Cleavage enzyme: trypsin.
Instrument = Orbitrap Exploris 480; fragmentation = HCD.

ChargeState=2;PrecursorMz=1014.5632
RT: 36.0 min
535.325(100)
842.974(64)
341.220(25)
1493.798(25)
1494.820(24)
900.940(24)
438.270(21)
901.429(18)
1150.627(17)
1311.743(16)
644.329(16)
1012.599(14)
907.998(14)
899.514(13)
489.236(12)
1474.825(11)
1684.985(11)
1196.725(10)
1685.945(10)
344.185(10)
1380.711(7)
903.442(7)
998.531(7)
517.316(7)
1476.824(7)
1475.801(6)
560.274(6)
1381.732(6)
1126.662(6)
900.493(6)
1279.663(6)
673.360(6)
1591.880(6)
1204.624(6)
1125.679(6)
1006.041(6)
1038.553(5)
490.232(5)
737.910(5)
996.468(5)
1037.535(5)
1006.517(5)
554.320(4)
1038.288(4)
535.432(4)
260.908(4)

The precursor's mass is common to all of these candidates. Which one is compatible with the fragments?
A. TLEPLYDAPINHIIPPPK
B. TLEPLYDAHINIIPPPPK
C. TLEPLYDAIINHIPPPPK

TLEPLYDAIINHIPPPPK, candidate C.

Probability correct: 99%
Explained peaks: 341.22 y3 | 438.27 y4 | 535.33 y5 | 899.51 y8 | 1012.60 y9 | 1125.68 y10 | 1196.73 y11 | 1311.74 y12 | 1474.83 y13 | 737.91 y13++ | 842.97 y15++ | 344.19 b3 | 554.32 b5 | 903.44 b8 | 1380.71 b12 | 1493.80 b13 | 998.53 b9-H2O | 1475.80 b13-H2O | 1006.04 precursor-NH3++ | 489.24 internal PLYD | 560.27 internal PLYDA | 673.36 internal PLYDAI